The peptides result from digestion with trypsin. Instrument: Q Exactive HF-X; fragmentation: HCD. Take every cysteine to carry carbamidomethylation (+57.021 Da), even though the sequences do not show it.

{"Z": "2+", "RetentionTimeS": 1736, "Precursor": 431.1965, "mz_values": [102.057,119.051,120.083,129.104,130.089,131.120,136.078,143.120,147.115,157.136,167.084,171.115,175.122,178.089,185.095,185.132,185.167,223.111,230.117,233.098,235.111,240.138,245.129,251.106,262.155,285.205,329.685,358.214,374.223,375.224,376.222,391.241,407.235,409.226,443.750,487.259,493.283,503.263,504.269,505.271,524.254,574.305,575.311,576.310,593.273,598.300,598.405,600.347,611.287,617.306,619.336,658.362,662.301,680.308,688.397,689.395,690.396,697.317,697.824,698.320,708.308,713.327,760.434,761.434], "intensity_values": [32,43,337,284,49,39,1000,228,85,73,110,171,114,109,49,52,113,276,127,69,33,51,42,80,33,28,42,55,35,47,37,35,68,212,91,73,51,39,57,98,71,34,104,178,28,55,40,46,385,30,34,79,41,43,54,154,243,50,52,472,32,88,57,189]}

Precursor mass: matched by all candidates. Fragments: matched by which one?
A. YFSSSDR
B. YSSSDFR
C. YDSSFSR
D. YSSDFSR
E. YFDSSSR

Choice D (YSSDFSR). Number of matched b and y ions: 2 for A, 5 for B, 4 for C, 7 for D and 3 for E.

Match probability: 0.99
Peak identities:
175.122 → y1
262.155 → y2
409.226 → y3
524.254 → y4
611.287 → y5
698.320 → y6
251.106 → b2
245.129 → y2-NH3
593.273 → y5-H2O
680.308 → y6-H2O
233.098 → b2-H2O
223.111 → a2
235.111 → int FS
120.083 → immonium F
136.078 → immonium Y